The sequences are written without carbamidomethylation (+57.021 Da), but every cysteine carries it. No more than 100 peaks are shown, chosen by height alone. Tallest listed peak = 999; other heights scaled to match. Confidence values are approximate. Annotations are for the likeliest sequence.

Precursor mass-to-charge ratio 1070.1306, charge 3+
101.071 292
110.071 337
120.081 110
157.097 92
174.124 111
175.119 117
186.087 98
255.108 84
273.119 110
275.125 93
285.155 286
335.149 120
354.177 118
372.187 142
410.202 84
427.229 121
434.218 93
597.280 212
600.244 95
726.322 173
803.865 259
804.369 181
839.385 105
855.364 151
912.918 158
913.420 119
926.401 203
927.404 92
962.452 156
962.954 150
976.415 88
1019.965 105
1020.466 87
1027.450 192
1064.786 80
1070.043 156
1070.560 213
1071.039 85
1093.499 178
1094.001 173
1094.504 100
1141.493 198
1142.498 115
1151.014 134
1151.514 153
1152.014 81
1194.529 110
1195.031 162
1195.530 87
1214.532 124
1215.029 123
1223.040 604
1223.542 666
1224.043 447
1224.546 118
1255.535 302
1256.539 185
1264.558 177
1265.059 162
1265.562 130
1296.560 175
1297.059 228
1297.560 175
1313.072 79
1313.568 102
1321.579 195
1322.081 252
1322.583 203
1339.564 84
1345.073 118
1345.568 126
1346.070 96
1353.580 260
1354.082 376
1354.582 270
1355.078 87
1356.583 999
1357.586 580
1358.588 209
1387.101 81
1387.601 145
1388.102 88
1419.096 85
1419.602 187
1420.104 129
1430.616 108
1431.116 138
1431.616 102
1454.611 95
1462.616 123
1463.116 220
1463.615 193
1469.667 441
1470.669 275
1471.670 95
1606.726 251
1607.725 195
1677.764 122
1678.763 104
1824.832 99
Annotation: 1356.58: y11; 1223.54: y21++ M+1; 1223.04: y21++; 1357.59: y11 M+1; 1224.04: y21++ M+2; 1469.67: y12; 1354.08: y23++ M+1; 110.07: H immonium; 1255.54: y10; 101.07: Q immonium; 285.16: b3; 1470.67: y12 M+1; 1354.58: y23++ M+2; 1353.58: y23++; 803.87: y13++; 1322.08: y23-CH4SO++ M+1; 1606.73: y13; 1297.06: y22++ M+1; 1463.12: y25++ M+1; 597.28: y4; 1358.59: y11 M+2; 926.40: y7; 1322.58: y23-CH4SO++ M+2; 1141.49: y9; 1321.58: y23-CH4SO++; 1607.73: y13 M+1; 1463.62: y25++ M+2; 1027.45: y8; 1419.60: y24++ M+1; 1256.54: y10 M+1; 804.37: y13++ M+1; 1093.50: y18++; 1264.56: y22-CH4SO++; 1296.56: y22++; 1297.56: y22++ M+2; 1094.00: y18++ M+1; 726.32: y5; 1265.06: y22-CH4SO++ M+1; 1195.03: y20++ M+1; 912.92: y15++; 962.45: y16++; 1151.51: y19++ M+1; 855.36: y6; 962.95: y16++ M+1; 1387.60: y24-CH4SO++ M+1; 372.19: b4; 1431.12: y25-CH4SO++ M+1; 1151.01: y19++; 1265.56: y22-CH4SO++ M+2; 1420.10: y24++ M+2; 1345.57: y23-NH3++ M+1; 1214.53: y21-NH3++; 1215.03: y21-NH3++ M+1; 1462.62: y25++; 1677.76: y14; 335.15: y2; 913.42: y15++ M+1; 354.18: b4-H2O; 1224.55: y21++ M+3; 1345.07: y23-NH3++; 175.12: y1; 1142.50: y9 M+1; 120.08: F immonium; 273.12: internal GQS; 1194.53: y20++; 1430.62: y25-CH4SO++; 839.39: y14++; 1019.97: y17++; 1678.76: y14 M+1; 1431.62: y25-CH4SO++ M+2; 1094.50: y18++ M+2; 1824.83: y15; 186.09: internal GQ; 1346.07: y23-NH3++ M+2; 600.24: b6-NH3; 1471.67: y12 M+2; 434.22: y3; 157.10: b2; 927.40: y7 M+1; 1388.10: y24-CH4SO++ M+2; 1020.47: y17++ M+1; 1195.53: y20++ M+2; 1355.08: y23++ M+3; 1419.10: y24++; 255.11: internal GQS-H2O; 1339.56: y11-NH3; 1387.10: y24-CH4SO++; 1152.01: y19++ M+2
Proposed peptide: VGQSMNM[Oxidation]GSDFDVFAHITNNTAEEYVCR
How sure: very high
PTMs: oxidation on M7 | Chemical formula: C134H202N38O48S3 | Error: +0.1 ppm | Intensity explained: 93% | Backbone bonds with an ion: 26 of 27 | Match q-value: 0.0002 | Measured neutral mass: 3207.370 Da

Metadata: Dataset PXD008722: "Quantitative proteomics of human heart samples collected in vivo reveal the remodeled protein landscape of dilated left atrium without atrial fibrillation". Organism(s): Homo sapiens. The enzyme used for digestion was trypsin. Fragmentation was carried out by HCD, with Q Exactive as the instrument.